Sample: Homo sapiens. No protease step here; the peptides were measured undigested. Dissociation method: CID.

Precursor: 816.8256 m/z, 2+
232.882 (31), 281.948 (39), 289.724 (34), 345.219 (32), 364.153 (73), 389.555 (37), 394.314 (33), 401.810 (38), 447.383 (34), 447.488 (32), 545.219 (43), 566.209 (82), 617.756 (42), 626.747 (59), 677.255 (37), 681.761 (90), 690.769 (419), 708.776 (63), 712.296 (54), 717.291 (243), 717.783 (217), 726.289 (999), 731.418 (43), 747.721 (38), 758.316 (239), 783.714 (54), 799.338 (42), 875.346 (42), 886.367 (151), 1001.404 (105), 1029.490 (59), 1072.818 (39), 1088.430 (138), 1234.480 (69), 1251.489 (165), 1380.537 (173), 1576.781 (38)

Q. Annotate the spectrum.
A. {"364.153": "y3-H2O", "545.219": "y4", "681.761": "b12-H2O²⁺", "690.769": "b12²⁺", "717.291": "b13-H2O²⁺", "717.783": "b13-NH3²⁺", "726.289": "b13²⁺", "758.316": "b7", "875.346": "y7", "886.367": "b8", "1001.404": "b9", "1088.430": "b10", "1234.480": "b11-NH3", "1251.489": "b11", "1380.537": "b12"}

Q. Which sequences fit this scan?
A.
* DYGHGEVQDSYEAY - 99%